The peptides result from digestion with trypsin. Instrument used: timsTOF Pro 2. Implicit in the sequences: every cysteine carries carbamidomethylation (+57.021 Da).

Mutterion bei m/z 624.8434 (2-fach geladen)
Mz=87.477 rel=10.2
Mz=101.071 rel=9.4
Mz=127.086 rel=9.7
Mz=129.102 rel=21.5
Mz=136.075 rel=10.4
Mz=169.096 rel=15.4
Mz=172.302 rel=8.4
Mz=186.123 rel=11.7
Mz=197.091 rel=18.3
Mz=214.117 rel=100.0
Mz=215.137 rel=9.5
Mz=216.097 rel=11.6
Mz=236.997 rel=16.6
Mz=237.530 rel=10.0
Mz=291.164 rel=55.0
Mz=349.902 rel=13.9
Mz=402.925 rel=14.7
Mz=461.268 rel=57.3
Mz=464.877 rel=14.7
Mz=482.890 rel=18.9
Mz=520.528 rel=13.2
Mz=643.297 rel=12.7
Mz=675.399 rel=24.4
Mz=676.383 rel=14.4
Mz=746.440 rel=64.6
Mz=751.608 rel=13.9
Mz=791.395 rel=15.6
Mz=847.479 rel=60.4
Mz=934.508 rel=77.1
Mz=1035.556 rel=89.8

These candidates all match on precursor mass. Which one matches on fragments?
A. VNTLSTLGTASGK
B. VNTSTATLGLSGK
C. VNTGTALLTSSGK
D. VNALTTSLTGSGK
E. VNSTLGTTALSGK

Answer: B (VNTSTATLGLSGK). The b and y ion matches total 4 for A, 8 for B, 4 for C, 3 for D and 4 for E.

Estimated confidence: confident
Ions assigned: 129.102 is y1-H2O, 186.123 is a2, 197.091 is b2-NH3, 214.117 is b2, 215.137 is int TL, 216.097 is int NT, 291.164 is y3, 461.268 is y5, 675.399 is y7, 746.440 is y8, 847.479 is y9, 934.508 is y10, 1035.556 is y11